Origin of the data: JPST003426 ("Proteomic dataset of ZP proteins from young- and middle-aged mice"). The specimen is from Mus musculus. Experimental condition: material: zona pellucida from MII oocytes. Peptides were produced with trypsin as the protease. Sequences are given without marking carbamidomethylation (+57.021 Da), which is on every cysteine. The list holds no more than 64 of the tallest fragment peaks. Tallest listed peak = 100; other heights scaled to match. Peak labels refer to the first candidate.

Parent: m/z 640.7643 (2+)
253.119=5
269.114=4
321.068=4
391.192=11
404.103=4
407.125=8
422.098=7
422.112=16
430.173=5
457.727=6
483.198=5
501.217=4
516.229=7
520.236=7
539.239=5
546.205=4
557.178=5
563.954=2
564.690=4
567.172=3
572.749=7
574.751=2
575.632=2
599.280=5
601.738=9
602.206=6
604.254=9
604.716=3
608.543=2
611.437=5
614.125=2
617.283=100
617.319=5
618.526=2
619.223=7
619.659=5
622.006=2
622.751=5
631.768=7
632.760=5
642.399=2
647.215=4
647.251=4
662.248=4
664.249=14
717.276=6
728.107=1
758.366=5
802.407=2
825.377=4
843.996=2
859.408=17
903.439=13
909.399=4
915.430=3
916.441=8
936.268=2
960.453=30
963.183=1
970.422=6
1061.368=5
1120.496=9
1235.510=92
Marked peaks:
321.068 b2
391.192 y3
404.103 b3-18
422.112 b3
520.236 y4
599.280 y5-18
617.283 y5
631.768 p-18^2
647.215 b4-17
664.249 b4
859.408 y6
960.453 y7
1120.496 y8
Possible sequences:
* CCTK(glut)PESER (90%)
Modifications: glutarylation on K4 | Calculated monoisotopic mass: 1279.5173 Da | Matched intensity: 42% | From protein: Albumin (ALB, P02769) | Position in protein: 460-468 | Observed mass: 1279.514 Da | Stretches of unproven order: S7-R9